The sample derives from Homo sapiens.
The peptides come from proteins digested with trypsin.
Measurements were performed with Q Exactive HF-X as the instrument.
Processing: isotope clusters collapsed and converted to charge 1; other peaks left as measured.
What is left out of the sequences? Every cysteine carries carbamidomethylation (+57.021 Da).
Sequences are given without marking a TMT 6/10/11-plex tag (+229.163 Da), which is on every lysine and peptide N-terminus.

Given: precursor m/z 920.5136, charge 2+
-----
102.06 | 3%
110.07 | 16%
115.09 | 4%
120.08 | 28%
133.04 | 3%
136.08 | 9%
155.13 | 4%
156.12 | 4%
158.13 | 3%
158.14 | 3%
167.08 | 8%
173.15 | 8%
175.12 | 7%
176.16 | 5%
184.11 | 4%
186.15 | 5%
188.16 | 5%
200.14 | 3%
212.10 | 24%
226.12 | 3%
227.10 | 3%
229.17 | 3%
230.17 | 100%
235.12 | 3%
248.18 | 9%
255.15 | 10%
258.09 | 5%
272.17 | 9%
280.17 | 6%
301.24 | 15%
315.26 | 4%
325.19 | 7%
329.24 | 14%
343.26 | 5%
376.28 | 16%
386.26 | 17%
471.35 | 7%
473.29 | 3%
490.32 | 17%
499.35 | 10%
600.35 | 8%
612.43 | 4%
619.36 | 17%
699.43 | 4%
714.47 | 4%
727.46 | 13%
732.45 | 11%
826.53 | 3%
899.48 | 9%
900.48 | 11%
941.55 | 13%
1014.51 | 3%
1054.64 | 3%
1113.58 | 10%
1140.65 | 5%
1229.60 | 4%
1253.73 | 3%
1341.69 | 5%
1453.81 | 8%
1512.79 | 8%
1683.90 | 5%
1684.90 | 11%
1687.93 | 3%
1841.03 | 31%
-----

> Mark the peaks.
y1 = 175.12, y2 = 272.17, y8 = 899.48, y9 = 1014.51, y10 = 1113.58, y12 = 1341.69, b1 = 329.24, b2 = 386.26, b3 = 499.35, b4 = 612.43, b5 = 727.46, b6 = 826.53, b7 = 941.55, b8 = 1054.64, y2-NH3 = 255.15, a1 = 301.24, a3 = 471.35, Imm-C(cam) = 133.04, cleaved tag = 230.17

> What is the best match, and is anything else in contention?
VGILDVDLCGPSIPR - firm, 99%